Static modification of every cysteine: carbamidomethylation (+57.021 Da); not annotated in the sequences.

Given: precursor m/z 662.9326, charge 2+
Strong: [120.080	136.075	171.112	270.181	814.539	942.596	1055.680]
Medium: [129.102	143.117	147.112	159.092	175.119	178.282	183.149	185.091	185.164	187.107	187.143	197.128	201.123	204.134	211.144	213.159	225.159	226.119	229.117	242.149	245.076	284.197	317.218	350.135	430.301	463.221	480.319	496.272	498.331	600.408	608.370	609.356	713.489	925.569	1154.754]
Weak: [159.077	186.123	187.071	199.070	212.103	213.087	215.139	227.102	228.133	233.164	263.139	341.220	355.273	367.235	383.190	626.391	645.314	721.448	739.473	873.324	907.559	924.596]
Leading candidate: VAVLQTLGLLLGK
Confidence: firm, 99%
Formula: C62H113N15O16 | Monoisotopic mass: 1323.8490 Da | Precursor error: +1.3 ppm | Matched intensity: 58% | Bonds covered: 10 of 12 | Neutral mass: 1323.851 Da | Order not fixed by the main ion series: V1-A2, G8-L9
Fragment ions:
- b(2), 171.11
- b(3), 270.18
- y(8), 814.54
- y(10), 1055.68
- y(9), 942.60
- y(1)-H2O, 129.10
- y(2), 204.13
- y(6), 600.41
- a(2), 143.12
- y(9)-NH3, 925.57
- y(3), 317.22
- internal VL-CO, 185.16
- internal AVL, 284.20
- y(7), 713.49
- y(4), 430.30
- internal LQ, 242.15
- y(11), 1154.75
- y(2)-NH3, 187.11
- y(1), 147.11
- internal VL, 213.16
- internal TL-CO, 187.14
- internal TL-H2O, 197.13
- internal TL, 215.14
- y(2)-H2O, 186.12
- internal VLQ, 341.22

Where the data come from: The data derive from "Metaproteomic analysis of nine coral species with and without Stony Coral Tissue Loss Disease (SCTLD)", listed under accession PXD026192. Sample details: organism: Dichocoenia stokesii; material: coral nubbin (tissue with skeleton). Digestion protease: trypsin. Measured on Orbitrap Fusion Lumos.